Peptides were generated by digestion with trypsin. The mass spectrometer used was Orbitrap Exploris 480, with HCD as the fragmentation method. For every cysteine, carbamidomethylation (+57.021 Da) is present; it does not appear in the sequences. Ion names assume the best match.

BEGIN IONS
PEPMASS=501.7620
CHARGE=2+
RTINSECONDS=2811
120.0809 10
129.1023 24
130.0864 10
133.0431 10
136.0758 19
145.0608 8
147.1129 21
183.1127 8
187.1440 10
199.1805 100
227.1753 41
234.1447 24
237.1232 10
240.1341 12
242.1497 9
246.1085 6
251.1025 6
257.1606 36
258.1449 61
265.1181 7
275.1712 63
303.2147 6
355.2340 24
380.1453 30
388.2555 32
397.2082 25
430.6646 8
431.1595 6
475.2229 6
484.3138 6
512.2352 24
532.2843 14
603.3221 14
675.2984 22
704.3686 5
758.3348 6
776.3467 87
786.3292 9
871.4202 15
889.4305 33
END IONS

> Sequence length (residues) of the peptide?
Its length is 8 residues.

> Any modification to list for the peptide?
None to report.

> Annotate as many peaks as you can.
y(1) at 147.11, y(2) at 234.14, y(3) at 397.21, y(4) at 512.24, y(5) at 675.30, y(6) at 776.35, y(7) at 889.43, b(2) at 227.18, y(1)-H2O at 129.10, y(1)-NH3 at 130.09, y(6)-H2O at 758.33, y(7)-H2O at 871.42, a(2) at 199.18, TY-CO internal at 237.12, YS internal at 251.10, TY internal at 265.12, TYD internal at 380.15, immonium Y at 136.08

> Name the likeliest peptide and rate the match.
ILTYDYSK, probability 99%

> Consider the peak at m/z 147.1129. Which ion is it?
It is y(1) at m/z 147.1129: the last residue (K), charge 1+.

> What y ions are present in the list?
y1, y2, y3, y4, y5, y6 and y7.